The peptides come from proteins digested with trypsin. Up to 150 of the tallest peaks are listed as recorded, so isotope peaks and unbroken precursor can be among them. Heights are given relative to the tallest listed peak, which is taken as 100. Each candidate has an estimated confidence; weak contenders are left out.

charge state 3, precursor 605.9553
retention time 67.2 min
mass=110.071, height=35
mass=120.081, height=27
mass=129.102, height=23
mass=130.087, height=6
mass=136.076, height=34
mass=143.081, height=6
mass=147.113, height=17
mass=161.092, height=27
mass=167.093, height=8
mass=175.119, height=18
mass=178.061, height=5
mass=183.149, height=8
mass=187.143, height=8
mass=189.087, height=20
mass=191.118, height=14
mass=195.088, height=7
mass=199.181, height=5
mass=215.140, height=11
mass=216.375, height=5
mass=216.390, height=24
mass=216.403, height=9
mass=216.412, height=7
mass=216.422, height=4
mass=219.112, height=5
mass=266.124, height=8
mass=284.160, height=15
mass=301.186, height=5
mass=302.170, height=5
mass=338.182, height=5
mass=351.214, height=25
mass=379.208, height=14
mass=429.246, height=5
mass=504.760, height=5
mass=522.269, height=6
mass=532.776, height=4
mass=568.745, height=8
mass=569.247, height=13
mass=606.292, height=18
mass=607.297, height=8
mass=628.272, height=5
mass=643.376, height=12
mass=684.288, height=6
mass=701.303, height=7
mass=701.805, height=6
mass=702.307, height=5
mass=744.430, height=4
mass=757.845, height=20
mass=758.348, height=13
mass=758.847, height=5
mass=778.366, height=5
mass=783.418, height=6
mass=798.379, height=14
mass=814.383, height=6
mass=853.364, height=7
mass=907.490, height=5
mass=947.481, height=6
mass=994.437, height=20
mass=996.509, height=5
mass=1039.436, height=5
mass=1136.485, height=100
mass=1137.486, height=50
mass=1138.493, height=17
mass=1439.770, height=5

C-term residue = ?
Arginine, i.e. R.

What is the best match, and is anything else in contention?
TSIIAGHPGESDEAFER
Confidence in the match: 0.99

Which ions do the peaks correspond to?
110.071 is imm(H), 120.081 is imm(F), 161.092 is a2, 167.093 is int. GH-CO, 175.119 is y1, 189.087 is b2, 191.118 is int. AF-CO, 195.088 is int. GH, 219.112 is int. AF, 266.124 is int. AGH, 284.160 is b3-H2O, 302.170 is b3, 379.208 is int. IAGH, 522.269 is y4, 568.745 is y10^2, 628.272 is y11-H2O^2, 701.303 is y13^2, 701.805 is y13^2+i, 702.307 is y13^2+2i, 757.845 is y14^2, 758.348 is y14^2+i, 758.847 is y14^2+2i, 814.383 is y15^2, 853.364 is y7, 1039.436 is y9, 1136.485 is y10, 1137.486 is y10+i, 1138.493 is y10+2i